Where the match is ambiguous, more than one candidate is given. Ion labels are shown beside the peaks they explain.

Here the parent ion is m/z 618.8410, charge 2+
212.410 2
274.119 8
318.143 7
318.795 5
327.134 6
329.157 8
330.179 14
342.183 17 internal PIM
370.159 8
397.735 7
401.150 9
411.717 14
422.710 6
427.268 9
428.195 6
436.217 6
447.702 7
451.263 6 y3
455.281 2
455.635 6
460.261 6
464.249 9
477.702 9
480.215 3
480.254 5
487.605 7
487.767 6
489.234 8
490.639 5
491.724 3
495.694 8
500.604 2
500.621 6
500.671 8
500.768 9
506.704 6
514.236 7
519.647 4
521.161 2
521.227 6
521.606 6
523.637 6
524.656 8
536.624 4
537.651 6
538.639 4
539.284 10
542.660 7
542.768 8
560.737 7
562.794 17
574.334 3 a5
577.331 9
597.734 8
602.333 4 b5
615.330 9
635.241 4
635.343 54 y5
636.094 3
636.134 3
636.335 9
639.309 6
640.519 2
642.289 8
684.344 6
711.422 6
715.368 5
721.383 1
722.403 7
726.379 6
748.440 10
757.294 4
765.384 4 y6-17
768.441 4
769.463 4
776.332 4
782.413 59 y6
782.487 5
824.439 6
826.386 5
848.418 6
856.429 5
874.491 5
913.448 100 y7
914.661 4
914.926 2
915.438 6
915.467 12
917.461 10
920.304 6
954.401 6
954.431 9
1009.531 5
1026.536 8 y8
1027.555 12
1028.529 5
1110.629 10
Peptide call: LPIMFPSLYR (confidence 98%)
PTMs: none | Molecular formula: C60H93N13O13S | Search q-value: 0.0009 | Observed mass: 1235.667 Da | Specificity: one end was not made by the enzyme

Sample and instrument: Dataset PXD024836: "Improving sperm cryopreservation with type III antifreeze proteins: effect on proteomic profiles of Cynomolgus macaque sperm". Sample conditions: organism: Macaca fascicularis; material: sperm. enzyme=trypsin. Analysis was carried out on timsTOF Pro.